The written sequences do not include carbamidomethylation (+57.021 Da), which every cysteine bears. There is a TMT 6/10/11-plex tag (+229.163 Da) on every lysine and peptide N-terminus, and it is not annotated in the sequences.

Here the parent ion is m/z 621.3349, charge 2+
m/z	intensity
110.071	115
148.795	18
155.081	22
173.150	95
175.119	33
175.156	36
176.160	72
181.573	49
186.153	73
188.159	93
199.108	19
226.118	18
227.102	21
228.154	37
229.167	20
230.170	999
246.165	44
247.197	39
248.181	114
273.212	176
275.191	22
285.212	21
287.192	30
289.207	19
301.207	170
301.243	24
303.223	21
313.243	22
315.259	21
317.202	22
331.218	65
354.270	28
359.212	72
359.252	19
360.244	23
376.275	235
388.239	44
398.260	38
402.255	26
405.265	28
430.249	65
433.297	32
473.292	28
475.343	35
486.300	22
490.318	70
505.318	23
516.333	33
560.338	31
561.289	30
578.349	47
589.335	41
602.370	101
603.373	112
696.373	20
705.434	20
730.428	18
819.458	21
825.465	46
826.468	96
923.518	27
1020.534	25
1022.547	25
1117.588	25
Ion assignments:
ion	m/z
tag ion	230.170
a1	331.218
b1	359.212
y1-17	359.252
y1	376.275
a2	402.255
b2	430.249
y2	433.297
y3-64	516.333
b3	561.289
prec-64^2	589.335
y6-64	819.458
Candidate: EAMTM(+15.99)GK
Assignment confidence: 80%
Next best: EAM(+15.99)TMGK [5%]
Positional isomers that this scan does not fully resolve.
Protein: DENN domain-containing protein 10 (Dennd10, Q9D8N2)

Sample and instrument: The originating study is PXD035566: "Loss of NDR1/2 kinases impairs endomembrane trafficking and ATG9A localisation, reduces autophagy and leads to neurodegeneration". Source species: Mus musculus. Sample conditions: strain: C57BL/6J background; material: hippocampus; time: postnatal day 20; extract: total proteome (phospho-enrichment flow-through), high-pH reversed-phase fraction; tmt mix: 5 control and 5 Ndr1/2 double knockout hippocampi; fraction: high-pH fraction 4. Protein digestion was performed with trypsin. Fragmentation: HCD; instrument: Orbitrap Eclipse.